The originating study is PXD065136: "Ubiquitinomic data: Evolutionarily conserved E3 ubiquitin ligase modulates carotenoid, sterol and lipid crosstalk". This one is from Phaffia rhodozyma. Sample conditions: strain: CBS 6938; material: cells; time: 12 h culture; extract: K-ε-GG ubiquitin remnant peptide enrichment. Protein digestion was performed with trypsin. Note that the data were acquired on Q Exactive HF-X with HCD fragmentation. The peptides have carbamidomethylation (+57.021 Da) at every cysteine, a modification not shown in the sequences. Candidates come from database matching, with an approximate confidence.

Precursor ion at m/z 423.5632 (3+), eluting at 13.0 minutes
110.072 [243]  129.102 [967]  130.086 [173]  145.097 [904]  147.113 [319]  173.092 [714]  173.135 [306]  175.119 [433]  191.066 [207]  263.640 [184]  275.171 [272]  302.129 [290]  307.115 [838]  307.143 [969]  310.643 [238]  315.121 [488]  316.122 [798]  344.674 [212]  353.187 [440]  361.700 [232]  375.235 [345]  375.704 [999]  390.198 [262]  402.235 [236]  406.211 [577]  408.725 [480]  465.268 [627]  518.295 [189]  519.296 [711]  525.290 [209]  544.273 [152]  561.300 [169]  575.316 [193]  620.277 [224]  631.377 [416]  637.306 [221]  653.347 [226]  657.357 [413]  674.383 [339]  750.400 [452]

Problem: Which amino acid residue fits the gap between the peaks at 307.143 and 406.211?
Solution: Spacing 99.068 -> valine (V), residue mass 99.068.

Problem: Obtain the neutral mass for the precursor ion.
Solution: The neutral mass is 1267.668 Da, from (m/z − 1.00728) × 3.

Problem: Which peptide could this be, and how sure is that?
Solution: KHENQIIVCK
Confidence in the match: almost certain, 99%

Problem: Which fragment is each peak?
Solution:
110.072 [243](imm H)  129.102 [967](y1-H2O)  130.086 [173](y1-NH3)  145.097 [904](?)  147.113 [319](y1)  173.092 [714](?)  173.135 [306](?)  175.119 [433](?)  191.066 [207](?)  263.640 [184](?)  275.171 [272](?)  302.129 [290](?)  307.115 [838](?)  307.143 [969](y2)  310.643 [238](b5-NH3++)  315.121 [488](?)  316.122 [798](?)  344.674 [212](?)  353.187 [440](?)  361.700 [232](?)  375.235 [345](?)  375.704 [999](b6++)  390.198 [262](?)  402.235 [236](?)  406.211 [577](y3)  408.725 [480](?)  465.268 [627](?)  518.295 [189](?)  519.296 [711](y4)  525.290 [209](?)  544.273 [152](?)  561.300 [169](?)  575.316 [193](?)  620.277 [224](b5-NH3)  631.377 [416](?)  637.306 [221](b5)  653.347 [226](?)  657.357 [413](?)  674.383 [339](?)  750.400 [452](b6)

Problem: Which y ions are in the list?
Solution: y1, y2, y3 and y4.